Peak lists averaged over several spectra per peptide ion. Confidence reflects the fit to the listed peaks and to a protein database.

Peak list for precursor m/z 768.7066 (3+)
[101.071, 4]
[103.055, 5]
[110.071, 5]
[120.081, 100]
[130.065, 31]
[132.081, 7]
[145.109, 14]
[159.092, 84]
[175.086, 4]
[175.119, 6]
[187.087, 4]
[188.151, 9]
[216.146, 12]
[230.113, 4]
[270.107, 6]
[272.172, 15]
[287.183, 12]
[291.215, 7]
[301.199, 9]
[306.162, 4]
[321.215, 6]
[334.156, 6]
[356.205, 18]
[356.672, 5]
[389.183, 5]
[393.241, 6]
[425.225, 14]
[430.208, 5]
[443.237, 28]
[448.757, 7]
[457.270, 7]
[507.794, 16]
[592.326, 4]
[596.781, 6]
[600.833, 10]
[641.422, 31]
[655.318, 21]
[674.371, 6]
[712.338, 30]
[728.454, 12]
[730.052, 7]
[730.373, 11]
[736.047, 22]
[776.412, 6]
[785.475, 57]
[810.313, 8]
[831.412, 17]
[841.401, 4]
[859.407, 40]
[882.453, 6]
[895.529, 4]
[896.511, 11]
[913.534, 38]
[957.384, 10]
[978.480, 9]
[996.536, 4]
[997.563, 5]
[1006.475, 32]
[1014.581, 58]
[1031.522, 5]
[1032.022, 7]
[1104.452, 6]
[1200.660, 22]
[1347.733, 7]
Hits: {"[iTRAQ4plex]-AAS[Phospho]SPDGFFWTQGSPK[iTRAQ4plex]PR": 0.50, "[iTRAQ4plex]-AASS[Phospho]PDGFFWTQGSPK[iTRAQ4plex]PR": 0.50}
Protein's organism: Mus musculus
Fragment assignments, assuming the first: 101.071 imm. Q, 120.081 imm. F, 145.109 tag ion, 159.092 imm. W, 175.119 y1, 188.151 a1, 216.146 b1, 230.113 int TQ, 270.107 int PDG, 272.172 y2, 287.183 b2, 306.162 int FW-CO, 321.215 y4^2, 334.156 int FW, 356.205 b3-H3PO4, 393.241 y6^2, 443.237 b4-H3PO4, 448.757 y7-NH3^2, 457.270 y7^2, 507.794 y8^2, 592.326 y9-NH3^2, 600.833 y9^2, 641.422 y4, 655.318 b6-H3PO4, 674.371 y10^2, 712.338 b7-H3PO4, 728.454 y5, 736.047 prec-H3PO4^3, 776.412 y12^2, 785.475 y6, 810.313 b7, 859.407 b8-H3PO4, 882.453 y14^2, 895.529 y7-H2O, 896.511 y7-NH3, 913.534 y7, 957.384 b8, 997.563 y8-NH3, 1006.475 b9-H3PO4, 1014.581 y8, 1104.452 b9, 1200.660 y9, 1347.733 y10

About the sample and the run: The biological source of the sample is Mus musculus. Spectra were acquired by HCD fragmentation.